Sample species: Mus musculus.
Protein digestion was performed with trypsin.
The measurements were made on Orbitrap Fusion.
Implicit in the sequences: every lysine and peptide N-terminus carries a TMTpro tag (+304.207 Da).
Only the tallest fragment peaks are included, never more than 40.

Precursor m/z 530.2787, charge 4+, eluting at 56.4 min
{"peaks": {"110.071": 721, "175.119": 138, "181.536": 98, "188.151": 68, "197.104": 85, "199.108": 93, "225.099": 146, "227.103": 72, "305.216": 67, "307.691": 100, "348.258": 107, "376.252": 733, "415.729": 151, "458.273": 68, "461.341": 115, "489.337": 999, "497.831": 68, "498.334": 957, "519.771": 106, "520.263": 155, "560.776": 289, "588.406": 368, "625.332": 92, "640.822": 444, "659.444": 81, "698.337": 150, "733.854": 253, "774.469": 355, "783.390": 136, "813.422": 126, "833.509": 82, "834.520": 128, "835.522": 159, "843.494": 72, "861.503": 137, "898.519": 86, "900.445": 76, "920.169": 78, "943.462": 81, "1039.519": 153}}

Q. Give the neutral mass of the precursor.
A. 2117.086 Da = 4 × (m/z − 1.00728).

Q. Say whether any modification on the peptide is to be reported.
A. Yes, report oxidation on M15.

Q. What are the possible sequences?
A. ALVADSHPESERISM[Oxidation]R
Confidence: very high

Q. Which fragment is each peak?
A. immonium H (110.071), y(1) (175.119), int SH-28 (197.104), int PE-28 (199.108), int SH (225.099), int PE (227.103), intact tag (305.216), a(1) (348.258), b(1) (376.252), y(4)-64 (458.273), a(2) (461.341), b(2) (489.337), y(9)^2+ (560.776), b(3) (588.406), b(4) (659.444), b(5) (774.469), a(6) (833.509), b(6)-18 (843.494), b(6) (861.503)

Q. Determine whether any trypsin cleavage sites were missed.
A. n = 1; after R12.

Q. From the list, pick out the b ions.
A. b1, b2, b3, b4, b5 and b6.

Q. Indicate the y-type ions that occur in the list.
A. y1 and y9.